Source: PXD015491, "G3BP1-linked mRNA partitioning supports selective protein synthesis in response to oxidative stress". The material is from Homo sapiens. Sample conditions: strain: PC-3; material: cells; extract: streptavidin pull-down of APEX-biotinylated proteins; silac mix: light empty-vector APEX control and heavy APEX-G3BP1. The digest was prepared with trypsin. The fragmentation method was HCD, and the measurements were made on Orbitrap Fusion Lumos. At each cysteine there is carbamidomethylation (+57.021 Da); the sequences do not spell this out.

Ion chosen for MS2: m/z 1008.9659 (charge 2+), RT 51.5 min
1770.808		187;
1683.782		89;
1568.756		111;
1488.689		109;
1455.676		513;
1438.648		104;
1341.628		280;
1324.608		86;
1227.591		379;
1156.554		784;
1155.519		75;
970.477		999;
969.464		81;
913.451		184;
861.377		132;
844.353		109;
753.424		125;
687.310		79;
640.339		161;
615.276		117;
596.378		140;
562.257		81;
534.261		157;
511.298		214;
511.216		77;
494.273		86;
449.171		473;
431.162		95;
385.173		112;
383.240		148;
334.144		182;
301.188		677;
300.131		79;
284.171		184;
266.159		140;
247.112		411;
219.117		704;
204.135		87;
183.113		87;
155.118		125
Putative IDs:
#1 M[+15.9949]VSDINNAWGCLEQVEK[+8.0142] (confidence 99%)
Chemical formula: C78[13C]6H133N21[15N]2O30S2 | Calculated mass: 2015.9172 Da | Share of listed intensity explained: 83% | Bond coverage: 14 of 16 | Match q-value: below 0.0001 | Source protein: Alpha-actinin-1 (ACTN1, P12814) | Species: Homo sapiens | Measured neutral mass: 2015.917 Da | Residues whose order the peaks leave open: M1-V2, E16-K17
Peak labels:
mz,ion
284.17,y_2
383.24,y_3
511.30,y_4
640.34,y_5
753.42,y_6
913.45,y_7
970.48,y_8
1156.55,y_9
1227.59,y_10
1341.63,y_11
1455.68,y_12
1568.76,y_13
1683.78,y_14
1770.81,y_15
247.11,b_2
334.14,b_3
449.17,b_4
562.26,b_5
861.38,b_8
266.16,y_2-18
494.27,y_4-17
1324.61,y_11-17
1438.65,y_12-17
183.11,b_2-64
385.17,b_4-64
431.16,b_4-18
844.35,b_8-17
219.12,a_2
534.26,a_5
300.13,int. NNA